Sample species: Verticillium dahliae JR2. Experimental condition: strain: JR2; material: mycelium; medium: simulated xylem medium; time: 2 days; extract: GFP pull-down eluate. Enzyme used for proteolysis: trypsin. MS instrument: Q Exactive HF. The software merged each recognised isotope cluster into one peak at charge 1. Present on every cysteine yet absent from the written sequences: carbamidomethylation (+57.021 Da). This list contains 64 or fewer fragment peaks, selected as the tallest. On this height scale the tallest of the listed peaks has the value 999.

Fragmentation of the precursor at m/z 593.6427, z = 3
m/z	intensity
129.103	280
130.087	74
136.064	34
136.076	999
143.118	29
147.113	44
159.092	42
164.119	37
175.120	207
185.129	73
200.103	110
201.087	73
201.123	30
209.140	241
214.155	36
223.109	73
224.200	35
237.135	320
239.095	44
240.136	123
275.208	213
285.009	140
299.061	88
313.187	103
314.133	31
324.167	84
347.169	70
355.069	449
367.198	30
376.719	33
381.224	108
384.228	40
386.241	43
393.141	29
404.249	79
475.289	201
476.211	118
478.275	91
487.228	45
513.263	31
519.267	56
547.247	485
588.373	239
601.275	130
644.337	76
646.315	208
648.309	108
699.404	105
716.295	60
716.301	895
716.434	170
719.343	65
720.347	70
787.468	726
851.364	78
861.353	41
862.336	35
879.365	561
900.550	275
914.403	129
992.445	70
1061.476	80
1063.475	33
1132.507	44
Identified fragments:
147.113	y1 +K
275.208	y2 +K
404.249	y3 +E
475.289	y4 +A
588.373	y5 +L
716.434	y6 +Q
787.468	y7 +A
900.550	y8 +L
237.135	b2 +HV
324.167	b3 +S
487.228	b4 +Y
601.275	b5 +N
716.301	b6 +D
879.365	b7 +Y
992.445	b8 +L
1063.475	b9 +A
129.103	y1-H2O
130.087	y1-NH3
386.241	y3-H2O
699.404	y6-NH3
861.353	b7-H2O
862.336	b7-NH3
209.140	a2
851.364	a7
185.129	int. LA
200.103	int. AQ
201.087	int. AE
313.187	int. LAQ
393.141	int. YND
136.076	Y immonium
Putative peptide: HVSYNDYLAQLAEKK - firm, 99%
Calculated monoisotopic mass: 1777.8999 Da
Intensity explained: 66%
Bonds covered: 13 of 14
Source protein: Hyaluronan/mRNA-binding protein domain-containing protein (BJF96_g4464, A0A2J8E6J3)
Species: Verticillium dahliae
Measured neutral mass: 1777.906 Da
Residues the ladder does not order: H1-V2